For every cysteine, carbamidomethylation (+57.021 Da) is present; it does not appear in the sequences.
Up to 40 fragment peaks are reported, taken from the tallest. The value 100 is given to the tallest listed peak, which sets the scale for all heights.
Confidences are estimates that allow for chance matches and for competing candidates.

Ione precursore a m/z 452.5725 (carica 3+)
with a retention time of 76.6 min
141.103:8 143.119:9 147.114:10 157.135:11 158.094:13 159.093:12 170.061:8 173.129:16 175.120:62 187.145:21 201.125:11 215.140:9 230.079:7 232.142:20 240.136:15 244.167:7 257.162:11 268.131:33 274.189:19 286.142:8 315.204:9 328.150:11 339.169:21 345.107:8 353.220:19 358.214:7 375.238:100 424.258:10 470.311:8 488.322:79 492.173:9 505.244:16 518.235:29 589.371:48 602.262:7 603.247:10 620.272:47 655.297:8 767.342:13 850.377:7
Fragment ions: 175.120 [y1 +R] | 274.189 [y2 +V] | 375.238 [y3 +T] | 488.322 [y4 +L] | 589.371 [y5 +T] | 505.244 [b4] | 620.272 [b5 +D] | 767.342 [b6 +F] | 158.094 [y1-NH3] | 257.162 [y2-NH3] | 358.214 [y3-NH3] | 470.311 [y4-H2O] | 602.262 [b5-H2O] | 603.247 [b5-NH3] | 850.377 [b7-H2O] | 173.129 [internal TV-CO] | 187.145 [internal TL-CO] | 201.125 [internal TV] | 215.140 [internal TL] | 230.079 [internal ND] | 345.107 [internal NDD] | 492.173 [internal FNDD]
First choice: KFNDDFTLTVR 99%
Theoretical neutral mass: 1354.6881 Da
Explained intensity: 68%
Bonds covered: 7 of 10
Taxon: Bombyx mori

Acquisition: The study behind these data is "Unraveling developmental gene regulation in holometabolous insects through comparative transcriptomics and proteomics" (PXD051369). Taxon: Bombyx mori. Sample conditions: material: whole animal; time: egg, freshly laid (white); stage: egg. Protease used: trypsin. Recorded with HCD fragmentation (instrument: Orbitrap Exploris 480).